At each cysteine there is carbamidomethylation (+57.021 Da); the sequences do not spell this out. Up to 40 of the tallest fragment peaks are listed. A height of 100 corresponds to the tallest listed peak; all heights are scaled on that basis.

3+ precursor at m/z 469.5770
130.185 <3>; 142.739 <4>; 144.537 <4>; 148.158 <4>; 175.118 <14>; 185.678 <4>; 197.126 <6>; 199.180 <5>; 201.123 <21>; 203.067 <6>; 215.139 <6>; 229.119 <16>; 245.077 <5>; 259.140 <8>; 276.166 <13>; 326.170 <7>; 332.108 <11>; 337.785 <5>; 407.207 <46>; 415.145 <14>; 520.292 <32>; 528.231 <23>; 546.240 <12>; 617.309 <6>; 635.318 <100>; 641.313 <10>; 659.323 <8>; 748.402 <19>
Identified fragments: 175.118 [y1+], 276.166 [y2+], 407.207 [y3+], 520.292 [y4+], 635.318 [y5+], 748.402 [y6+], 201.123 [b2+], 546.240 [b5+], 659.323 [b6+], 259.140 [y2-NH3+], 617.309 [y5-H2O+], 528.231 [b5-H2O+], 641.313 [b6-H2O+], 197.126 [int(TL-H2O)], 203.067 [int(SD)], 215.139 [int(TL)], 229.119 [int(ID)], 245.077 [int(DE)], 332.108 [int(SDE)]
Interpretation: LSDETLIDIMTR
Estimated confidence: 99%
Modified residues: none
Mass error: -2.2 ppm
Intensity explained: 88%
Bond coverage: 8 of 11
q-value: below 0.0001
Species: Homo sapiens
Stretches of unproven order: L1-S2, D3-T5

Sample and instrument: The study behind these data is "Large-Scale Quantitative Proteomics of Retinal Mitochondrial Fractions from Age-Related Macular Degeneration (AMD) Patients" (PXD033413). The sample was obtained from Homo sapiens. Experimental condition: material: retinal pigment epithelium, organelle-enriched fraction; clinical group: early AMD (Minnesota Grading System stage 2). The protease here was trypsin. Acquisition was done on Orbitrap Fusion Lumos.